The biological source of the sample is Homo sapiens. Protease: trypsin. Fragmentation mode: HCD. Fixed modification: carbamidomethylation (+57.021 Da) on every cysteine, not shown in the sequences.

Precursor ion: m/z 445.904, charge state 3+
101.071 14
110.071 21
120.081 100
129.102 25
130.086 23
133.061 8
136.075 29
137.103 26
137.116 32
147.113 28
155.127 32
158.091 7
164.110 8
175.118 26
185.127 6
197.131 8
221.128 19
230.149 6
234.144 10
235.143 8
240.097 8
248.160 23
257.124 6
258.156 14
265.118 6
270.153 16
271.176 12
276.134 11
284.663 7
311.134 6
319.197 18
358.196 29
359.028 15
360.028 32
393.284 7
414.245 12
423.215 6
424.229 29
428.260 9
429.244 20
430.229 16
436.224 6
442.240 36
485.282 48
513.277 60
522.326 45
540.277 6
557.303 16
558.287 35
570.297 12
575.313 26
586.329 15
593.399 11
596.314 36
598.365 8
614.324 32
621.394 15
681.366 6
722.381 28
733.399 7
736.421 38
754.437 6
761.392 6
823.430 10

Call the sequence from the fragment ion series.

For precursor m/z 445.904 and charge 3+: neutral mass 1334.690 Da.

y series, read from the C-terminus, beginning at water plus a proton (19.018):
y1 147.113: +128.095 = K
y2 248.160: +101.047 = T
y3 319.197: +71.037 = A
y5 575.313: +256.116 = a mass that would fit Q + Q
y6 722.381: +147.068 = F
y7 823.430: +101.049 = T
From: last y ion; to: whole peptide (MH+); difference: 512.27 = a stretch that the mass alone does not identify

For the b series, read from the N-terminus and start from a proton (1.007):
b2 258.156: +257.149 = maybe E + K, or R + T; order not shown
b4 442.240: +184.084 = maybe P + S; order not shown
b5 513.277: +71.037 = A
b6 614.324: +101.047 = T
b7 761.392: +147.068 = F

Together the steps give <gap 257.149><gap 184.084>ATF<gap 256.116>ATK, with each open stretch written as its mass.

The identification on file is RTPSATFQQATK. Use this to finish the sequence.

- RT: calculated 257.149, observed 257.149
- PS: calculated 184.085, observed 184.084
- QQ: calculated 256.117, observed 256.116
The peptide's calculated mass is 1334.694 Da.

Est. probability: 99%
Fragment assignments:
120.081  imm(F)
513.277  b5
485.282  a5
442.240  b4
596.314  b6-H2O
558.287  y5-NH3
614.324  b6
424.229  b4-H2O
722.381  y6
147.113  y1
575.313  y5
129.102  y1-H2O
130.086  y1-NH3
248.160  y2
429.244  y4-H2O
319.197  y3
557.303  y5-H2O
430.229  y4-NH3
586.329  a6
258.156  b2
101.071  imm(Q)
414.245  a4
276.134  FQ internal
823.430  y7
733.399  a7
257.124  QQ internal
761.392  b7
436.224  b8-H2O++
230.149  y2-H2O